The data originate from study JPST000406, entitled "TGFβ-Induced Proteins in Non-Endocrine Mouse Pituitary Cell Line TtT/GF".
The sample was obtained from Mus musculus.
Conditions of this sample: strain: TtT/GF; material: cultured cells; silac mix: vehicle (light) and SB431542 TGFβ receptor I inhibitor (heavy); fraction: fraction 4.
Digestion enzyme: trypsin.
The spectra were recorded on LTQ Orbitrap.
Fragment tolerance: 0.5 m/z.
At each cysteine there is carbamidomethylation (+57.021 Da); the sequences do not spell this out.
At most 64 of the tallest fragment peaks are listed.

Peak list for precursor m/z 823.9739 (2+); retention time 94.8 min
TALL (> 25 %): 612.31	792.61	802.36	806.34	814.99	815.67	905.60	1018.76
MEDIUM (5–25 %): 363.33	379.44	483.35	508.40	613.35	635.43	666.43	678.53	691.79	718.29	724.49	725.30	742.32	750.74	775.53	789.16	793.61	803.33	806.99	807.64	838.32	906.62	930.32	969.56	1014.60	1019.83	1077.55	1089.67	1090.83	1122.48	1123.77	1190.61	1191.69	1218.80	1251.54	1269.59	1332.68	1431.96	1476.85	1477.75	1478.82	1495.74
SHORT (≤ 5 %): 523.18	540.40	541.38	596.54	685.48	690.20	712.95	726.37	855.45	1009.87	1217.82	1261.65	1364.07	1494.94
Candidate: QSVDQALLNGLELLK[Label:13C(6)]
Confidence in the match: confident, 99%
Calculated monoisotopic mass: 1645.9346 Da; Matched intensity: 54%; Protein match: Dystonin (Dst, Q91ZU6); Residues: 5487-5501; Taxon: Mus musculus; Measured neutral mass: 1645.933 Da; Order not shown by the fragments: Q1-S2, V3-D4, G10-L11
Annotated peaks:
- y3, 379.44
- y4, 508.40
- b5-H2O, 540.40
- b5-NH3, 541.38
- b6-NH3, 612.31
- b6-NH3 13C, 613.35
- y6, 678.53
- b7-H2O, 724.49
- b7, 742.32
- y7-NH3, 775.53
- y7, 792.61
- y7 13C, 793.61
- precursor-H2O++, 814.99
- b8, 855.45
- y8, 905.60
- y8 13C, 906.62
- b9, 969.56
- y9, 1018.76
- y9 13C, 1019.83
- y10, 1089.67
- y10 13C, 1090.83
- y11, 1217.82
- y13, 1431.96
- b14-H2O, 1476.85
- b14-NH3, 1477.75
- b14-NH3 13C, 1478.82
- b14, 1494.94